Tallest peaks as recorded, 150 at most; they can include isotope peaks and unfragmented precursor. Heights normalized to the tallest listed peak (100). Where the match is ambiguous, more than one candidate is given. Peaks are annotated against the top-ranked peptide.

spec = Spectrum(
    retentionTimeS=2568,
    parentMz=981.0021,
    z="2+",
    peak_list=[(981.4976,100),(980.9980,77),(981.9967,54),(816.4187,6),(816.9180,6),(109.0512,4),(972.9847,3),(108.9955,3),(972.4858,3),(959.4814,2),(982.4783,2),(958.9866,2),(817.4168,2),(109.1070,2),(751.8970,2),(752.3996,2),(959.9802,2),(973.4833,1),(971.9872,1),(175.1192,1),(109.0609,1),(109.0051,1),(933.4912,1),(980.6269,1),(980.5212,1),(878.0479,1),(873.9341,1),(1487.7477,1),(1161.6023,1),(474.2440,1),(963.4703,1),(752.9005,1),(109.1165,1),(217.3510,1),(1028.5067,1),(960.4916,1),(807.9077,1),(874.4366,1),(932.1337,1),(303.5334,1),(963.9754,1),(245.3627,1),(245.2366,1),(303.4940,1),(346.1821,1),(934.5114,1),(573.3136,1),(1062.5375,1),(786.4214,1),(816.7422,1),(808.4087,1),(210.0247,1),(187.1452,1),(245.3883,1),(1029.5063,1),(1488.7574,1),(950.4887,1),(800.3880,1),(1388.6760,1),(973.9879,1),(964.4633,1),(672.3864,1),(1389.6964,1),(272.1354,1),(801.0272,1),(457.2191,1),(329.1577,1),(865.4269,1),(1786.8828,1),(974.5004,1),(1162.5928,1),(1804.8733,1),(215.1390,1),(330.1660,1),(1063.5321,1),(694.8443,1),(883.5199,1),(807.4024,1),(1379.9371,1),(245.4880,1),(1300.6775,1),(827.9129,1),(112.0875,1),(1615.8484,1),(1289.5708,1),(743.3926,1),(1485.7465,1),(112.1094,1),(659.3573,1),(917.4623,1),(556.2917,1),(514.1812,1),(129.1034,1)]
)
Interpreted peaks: y1 +R 175.1192, y3 +GN 346.1821, y4 +Q 474.2440, y5 +V 573.3136, y6 +V 672.3864, y7 +N 786.4214, y8 +F 933.4912, y9 +E 1062.5375, y10 +V 1161.6023, y11^2+ +R 659.3573, y13^2+ +GQ 751.8970, y14^2+ +E 816.4187, y15^2+ +D 873.9341, b2 +TL 215.1390, b3 +D 330.1660, b7 800.3880, b9 +VE 1028.5067, b12 +FNV 1388.6760, b12^2+ 694.8443, b13 +V 1487.7477, b16 +QGN 1786.8828, y2-NH3 272.1354, y3-NH3 329.1577, y4-NH3 457.2191, y5-NH3 556.2917, y11-NH3 1300.6775, y13-NH3 1485.7465, y13-NH3^2+ 743.3926, y14-H2O^2+ 807.4024, y14-NH3^2+ 807.9077, y15-NH3^2+ 865.4269, b15-H2O^2+ 827.9129, a2 187.1452, prec-H2O^2+ 971.9872, prec-NH3^2+ 972.4858, prec^2+ 980.9980, imm R-NH3 112.0875, y13^2+ 13C 752.3996, y13^2+ 13C2 752.9005, y14-NH3^2+ 13C 808.4087, y14^2+ 13C 816.9180, y14^2+ 13C2 817.4168, y15^2+ 13C 874.4366, prec-NH3^2+ 13C 972.9847, prec-NH3^2+ 13C2 973.4833, prec-NH3^2+ 13C3 973.9879, prec^2+ 13C 981.4976, prec^2+ 13C2 981.9967, b9 13C 1029.5063, y9 13C 1063.5321, b13 13C 1488.7574
ID: TLDEGQRVEFNVVQGNR (confident)
Modified residues: none; Molecular formula: C82H133N27O29; Theoretical neutral mass: 1959.9763 Da; Share of listed intensity explained: 90%; Bonds covered: 13 of 16; Protein: Cold-shock protein (KB449_26725, A0ABT6TNZ9); Order not shown by the fragments: T1-L2, G5-Q6, G15-N16

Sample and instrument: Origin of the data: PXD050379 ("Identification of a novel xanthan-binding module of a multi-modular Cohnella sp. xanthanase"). organism=Cohnella sp. The proteins were cleaved with trypsin. Instrument used: Q Exactive HF. Fragmentation used: HCD.